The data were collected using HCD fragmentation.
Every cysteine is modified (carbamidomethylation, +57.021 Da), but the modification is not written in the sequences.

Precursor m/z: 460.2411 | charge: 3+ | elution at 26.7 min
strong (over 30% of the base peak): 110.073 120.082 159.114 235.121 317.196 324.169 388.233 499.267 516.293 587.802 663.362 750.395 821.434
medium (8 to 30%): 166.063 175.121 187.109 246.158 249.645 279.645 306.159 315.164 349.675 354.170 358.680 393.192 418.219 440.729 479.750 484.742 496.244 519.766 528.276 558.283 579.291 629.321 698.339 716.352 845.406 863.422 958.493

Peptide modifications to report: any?
Modifications to report: none.

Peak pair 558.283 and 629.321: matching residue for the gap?
gap=71.038; residue=alanine (A); residue mass=71.037

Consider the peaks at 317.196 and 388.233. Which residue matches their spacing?
The step is 71.037; alanine (A) has residue mass 71.037 and matches it.

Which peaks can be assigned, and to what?
y1 +R = 175.12, y2 +A = 246.16, y3 +A = 317.20, y4 +A = 388.23, y5 +Q = 516.29, y6 +F = 663.36, y7 +S = 750.40, y8 +A = 821.43, y9 +H = 958.49, y9++ = 479.75, y10++ +P = 528.28, b2 +SV = 187.11, b3 +H = 324.17, b5 +PH = 558.28, b5++ = 279.65, b6 +A = 629.32, b6++ = 315.16, b7 +S = 716.35, b7++ = 358.68, b8 +F = 863.42, b9++ +Q = 496.24, y5-NH3 = 499.27, y10-NH3++ = 519.77, y11-H2O++ = 587.80, b3-H2O = 306.16, b7-H2O = 698.34, b7-H2O++ = 349.68, b8-H2O = 845.41, a2 = 159.11, internal HP = 235.12, internal PHAS = 393.19, immonium H = 110.07, immonium F = 120.08

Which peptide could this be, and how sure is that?
  SVHPHASFQAAAR - confident, 99%